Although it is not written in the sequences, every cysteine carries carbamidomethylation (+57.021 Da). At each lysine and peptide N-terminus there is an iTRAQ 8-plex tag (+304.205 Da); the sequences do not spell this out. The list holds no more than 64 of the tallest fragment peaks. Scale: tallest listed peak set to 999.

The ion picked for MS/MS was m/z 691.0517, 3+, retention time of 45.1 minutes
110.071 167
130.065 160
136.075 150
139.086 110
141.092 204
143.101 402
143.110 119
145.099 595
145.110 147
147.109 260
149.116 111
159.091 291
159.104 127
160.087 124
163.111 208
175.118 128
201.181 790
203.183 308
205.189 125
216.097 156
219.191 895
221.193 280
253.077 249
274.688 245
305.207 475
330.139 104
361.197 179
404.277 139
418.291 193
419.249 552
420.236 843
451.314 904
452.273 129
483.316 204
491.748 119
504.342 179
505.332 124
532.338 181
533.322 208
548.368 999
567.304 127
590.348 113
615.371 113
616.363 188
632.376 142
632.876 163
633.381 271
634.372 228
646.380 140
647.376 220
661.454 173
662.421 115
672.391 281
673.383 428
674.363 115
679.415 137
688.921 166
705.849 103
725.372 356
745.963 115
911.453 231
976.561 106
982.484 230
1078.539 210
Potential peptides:
* FGSEWASQNVLPK [0.99]
Mass error: -1.3 ppm
Backbone bonds with an ion: 7 of 12
Neutral mass: 2070.133 Da
Residues whose order the peaks leave open: G2-E4, S7-V10
Fragment ions: 548.37 y2 | 451.31 y1 | 725.37 b4 | 159.09 imm. W | 274.69 y2^2+ | 911.45 b5 | 982.48 b6 | 661.45 y3 | 452.27 b1 | 330.14 int. SQN

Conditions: The sample was sourced from Penaeus vannamei. Conditions of this sample: material: hepatopancreas; treatment: white spot syndrome virus infection; time: 12 h post infection. Proteolytic enzyme: trypsin. The data come from Q Exactive HF.